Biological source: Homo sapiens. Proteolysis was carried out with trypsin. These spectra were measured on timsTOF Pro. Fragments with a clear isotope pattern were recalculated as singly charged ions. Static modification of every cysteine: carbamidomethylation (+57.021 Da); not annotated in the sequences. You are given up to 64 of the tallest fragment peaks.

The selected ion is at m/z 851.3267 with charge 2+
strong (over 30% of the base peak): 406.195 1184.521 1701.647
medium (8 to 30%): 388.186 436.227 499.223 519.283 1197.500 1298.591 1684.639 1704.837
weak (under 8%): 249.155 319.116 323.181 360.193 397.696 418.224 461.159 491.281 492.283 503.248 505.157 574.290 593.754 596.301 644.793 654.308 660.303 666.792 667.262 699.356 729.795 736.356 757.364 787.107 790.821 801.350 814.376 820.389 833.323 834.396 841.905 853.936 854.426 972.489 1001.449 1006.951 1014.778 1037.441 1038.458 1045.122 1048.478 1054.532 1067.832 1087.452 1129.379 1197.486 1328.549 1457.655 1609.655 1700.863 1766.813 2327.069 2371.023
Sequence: EDEMCWN(deam)YHGGFR
How sure: 0.45
Not ruled out: anything else, probability 0.55
Peak assignments: y4+ 436.23; y6+ 736.36; y8+ 1037.44; y9+ 1197.49; y10+ 1328.55; b4+ 505.16; b8+ 1129.38; precursor+ 1701.65